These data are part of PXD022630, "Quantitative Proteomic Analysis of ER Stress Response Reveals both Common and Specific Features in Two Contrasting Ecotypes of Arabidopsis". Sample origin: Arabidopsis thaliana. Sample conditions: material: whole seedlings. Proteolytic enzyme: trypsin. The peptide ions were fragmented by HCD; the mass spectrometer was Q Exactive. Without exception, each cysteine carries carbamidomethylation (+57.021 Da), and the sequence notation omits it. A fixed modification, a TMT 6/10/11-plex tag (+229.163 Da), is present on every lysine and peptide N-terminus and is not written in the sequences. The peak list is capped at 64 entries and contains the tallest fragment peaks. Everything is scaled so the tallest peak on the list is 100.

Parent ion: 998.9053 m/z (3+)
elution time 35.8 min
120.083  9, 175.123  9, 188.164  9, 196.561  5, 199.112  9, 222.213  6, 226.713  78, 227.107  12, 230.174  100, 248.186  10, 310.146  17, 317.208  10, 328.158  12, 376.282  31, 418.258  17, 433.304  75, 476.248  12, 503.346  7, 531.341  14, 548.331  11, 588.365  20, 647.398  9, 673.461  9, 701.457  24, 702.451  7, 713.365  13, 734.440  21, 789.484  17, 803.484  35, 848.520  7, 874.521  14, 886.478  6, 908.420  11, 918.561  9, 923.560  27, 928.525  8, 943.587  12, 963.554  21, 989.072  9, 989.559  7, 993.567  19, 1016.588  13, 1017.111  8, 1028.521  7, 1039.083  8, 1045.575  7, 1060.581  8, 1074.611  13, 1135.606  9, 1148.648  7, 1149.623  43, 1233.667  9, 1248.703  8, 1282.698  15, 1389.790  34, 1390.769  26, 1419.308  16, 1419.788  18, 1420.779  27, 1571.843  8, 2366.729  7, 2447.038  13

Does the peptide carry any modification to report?
No, nothing to report.

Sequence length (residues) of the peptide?
23 residues.

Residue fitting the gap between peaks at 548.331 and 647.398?
It works out to 99.067, which fits valine (V) (residue mass 99.068).

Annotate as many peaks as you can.
120.083 F immonium | 230.174 whole tag | 317.208 b1 | 376.282 y1 | 418.258 b2 | 433.304 y2 | 503.346 a3 | 531.341 b3 | 548.331 y3 | 588.365 b4 | 647.398 y4 | 673.461 a5 | 701.457 b5 | 702.451 b5 13C | 734.440 y5 | 803.484 b11(2+) | 848.520 b6 | 918.561 y7 | 923.560 y14(2+) | 963.554 b7 | 1016.588 y16(2+) | 1039.083 b16(2+) | 1074.611 b17(2+) | 1148.648 y9 | 1149.623 b9 | 1248.703 b10 | 1389.790 y12

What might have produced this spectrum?
STLGIFDADVKPSGETAISVDGK (confidence 0.99)

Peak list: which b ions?
b1, b2, b3, b4, b5, b6, b7, b9, b10, b11, b16 and b17.